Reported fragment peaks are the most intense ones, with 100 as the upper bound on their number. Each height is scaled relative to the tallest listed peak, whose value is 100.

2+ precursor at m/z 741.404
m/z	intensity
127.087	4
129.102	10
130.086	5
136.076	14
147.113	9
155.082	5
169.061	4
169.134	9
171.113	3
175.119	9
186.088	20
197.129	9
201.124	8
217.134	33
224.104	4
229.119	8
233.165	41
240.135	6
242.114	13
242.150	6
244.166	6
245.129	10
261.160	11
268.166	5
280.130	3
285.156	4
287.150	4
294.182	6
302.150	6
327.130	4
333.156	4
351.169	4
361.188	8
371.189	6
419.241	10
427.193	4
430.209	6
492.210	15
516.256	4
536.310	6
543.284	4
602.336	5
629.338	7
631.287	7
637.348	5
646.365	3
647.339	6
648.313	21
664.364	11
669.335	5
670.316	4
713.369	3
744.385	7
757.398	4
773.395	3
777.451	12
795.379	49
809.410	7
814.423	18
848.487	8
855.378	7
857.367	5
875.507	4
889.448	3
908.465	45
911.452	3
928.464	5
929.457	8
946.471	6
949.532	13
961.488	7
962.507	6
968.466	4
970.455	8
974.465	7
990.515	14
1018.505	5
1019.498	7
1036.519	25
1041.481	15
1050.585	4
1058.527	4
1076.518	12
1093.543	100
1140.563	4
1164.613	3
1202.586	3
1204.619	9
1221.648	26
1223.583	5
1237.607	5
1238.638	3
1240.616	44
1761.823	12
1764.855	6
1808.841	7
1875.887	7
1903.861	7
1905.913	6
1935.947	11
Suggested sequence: FIGNTTAIQELFK 75%; or FIGNTTAIQEIFK 25%
Leucine and isoleucine cannot be told apart here.
Annotation for the leading candidate: y1-H2O (129.102), y1-NH3 (130.086), y1 (147.113), a2 (233.165), b2 (261.160), y2 (294.182), y4 (536.310), y5-NH3 (647.339), y5 (664.364), y6 (777.451), y7 (848.487), y8 (949.532), y9 (1050.585), b10-NH3 (1058.527), y11-NH3 (1204.619), y11 (1221.648)

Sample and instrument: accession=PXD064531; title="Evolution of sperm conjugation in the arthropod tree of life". Recorded for this sample: organism: Cuerna striata; material: spermatostyles (pooled from several males); extract: SDS-PAGE gel slice, in-gel tryptic digest; fraction: gel slice 3. Proteolysis was carried out with trypsin. The peptides were measured on Orbitrap Fusion Lumos.